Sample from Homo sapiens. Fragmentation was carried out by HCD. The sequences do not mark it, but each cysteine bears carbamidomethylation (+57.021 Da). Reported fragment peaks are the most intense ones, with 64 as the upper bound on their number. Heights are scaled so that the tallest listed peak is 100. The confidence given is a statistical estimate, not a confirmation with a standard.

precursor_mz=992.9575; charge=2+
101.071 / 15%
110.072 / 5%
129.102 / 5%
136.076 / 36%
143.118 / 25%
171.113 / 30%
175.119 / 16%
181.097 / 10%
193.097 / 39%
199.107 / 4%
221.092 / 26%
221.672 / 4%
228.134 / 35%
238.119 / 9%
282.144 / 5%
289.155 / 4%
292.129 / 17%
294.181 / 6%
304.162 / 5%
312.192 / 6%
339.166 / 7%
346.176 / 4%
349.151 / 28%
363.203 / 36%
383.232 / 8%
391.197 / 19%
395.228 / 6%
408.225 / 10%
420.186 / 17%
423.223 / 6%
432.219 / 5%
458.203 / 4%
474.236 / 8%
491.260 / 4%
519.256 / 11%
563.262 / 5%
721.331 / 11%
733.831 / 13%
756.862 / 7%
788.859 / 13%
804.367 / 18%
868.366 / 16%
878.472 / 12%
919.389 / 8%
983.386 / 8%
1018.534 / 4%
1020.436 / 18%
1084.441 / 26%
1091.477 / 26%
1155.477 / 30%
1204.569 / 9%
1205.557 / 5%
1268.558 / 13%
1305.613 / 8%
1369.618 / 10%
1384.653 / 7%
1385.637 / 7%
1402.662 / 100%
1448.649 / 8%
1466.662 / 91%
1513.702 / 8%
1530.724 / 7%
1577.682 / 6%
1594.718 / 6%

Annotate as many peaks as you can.
imm Q (101.07) | imm Y (136.08) | a2 (143.12) | b2 (171.11) | y1 (175.12) | internal-PT-H2O (181.10) | internal-GY-CO (193.10) | internal-PT (199.11) | internal-GY (221.09) | b3 (228.13) | internal-YQ (292.13) | internal-PTL-H2O (294.18) | y2 (304.16) | internal-PTL (312.19) | internal-GYQ (349.15) | a4 (363.20) | internal-PTLA (383.23) | b4 (391.20) | y3 (432.22) | a5 (491.26) | b5 (519.26) | y4 (563.26) | y6 (721.33) | y13^2 (733.83) | y14-H2O^2 (788.86) | y7-CH4SO (804.37) | y7 (868.37) | y8-CH4SO (919.39) | y8 (983.39) | y9-CH4SO (1020.44) | y9 (1084.44) | y10-CH4SO (1091.48) | y10 (1155.48) | y11-CH4SO (1204.57) | y11 (1268.56) | y12-CH4SO (1305.61) | y12 (1369.62) | y13-CH4SO (1402.66) | y13-H2O (1448.65) | y13 (1466.66) | y14-CH4SO (1530.72) | y14-NH3 (1577.68) | y14 (1594.72)

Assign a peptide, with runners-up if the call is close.
AVGYQPTLATDM[Oxidation]GTMQER
Confidence: secure

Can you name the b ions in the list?
b2, b3, b4 and b5.

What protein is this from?
ATP synthase F(1) complex subunit beta, mitochondrial (ATP5F1B, P06576), residues 328 to 345.